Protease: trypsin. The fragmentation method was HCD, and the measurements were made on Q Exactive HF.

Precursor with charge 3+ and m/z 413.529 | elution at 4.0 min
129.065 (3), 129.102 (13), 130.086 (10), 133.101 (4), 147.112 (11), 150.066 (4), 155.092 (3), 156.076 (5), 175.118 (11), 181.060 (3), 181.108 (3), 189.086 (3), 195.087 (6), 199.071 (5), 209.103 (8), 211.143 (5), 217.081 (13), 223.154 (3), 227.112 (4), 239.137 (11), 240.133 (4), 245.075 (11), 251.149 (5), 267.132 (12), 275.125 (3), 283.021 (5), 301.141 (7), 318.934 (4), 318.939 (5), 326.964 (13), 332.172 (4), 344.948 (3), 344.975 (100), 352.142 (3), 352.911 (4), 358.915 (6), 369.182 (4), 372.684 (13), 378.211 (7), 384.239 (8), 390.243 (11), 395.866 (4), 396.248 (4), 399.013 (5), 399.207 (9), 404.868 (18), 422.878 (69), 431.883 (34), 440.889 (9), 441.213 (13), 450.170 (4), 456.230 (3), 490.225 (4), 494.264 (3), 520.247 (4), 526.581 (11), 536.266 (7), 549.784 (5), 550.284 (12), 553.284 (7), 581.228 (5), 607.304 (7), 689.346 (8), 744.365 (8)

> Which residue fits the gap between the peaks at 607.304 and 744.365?
Observed difference: 137.061. Matching residue: histidine (H). Residue mass: 137.059.

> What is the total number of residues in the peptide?
10 residues.

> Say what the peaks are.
[(175.118, "y1 +R"), (399.207, "y3 +SH"), (536.266, "y4 +H"), (607.304, "y5 +A"), (744.365, "y6 +H"), (372.684, "y6^2+"), (441.213, "y7^2+ +H"), (332.172, "y8^3+ +L"), (245.075, "b2 +DE"), (217.081, "a2")]

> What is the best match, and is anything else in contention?
DELHHAHSHR, probability 99%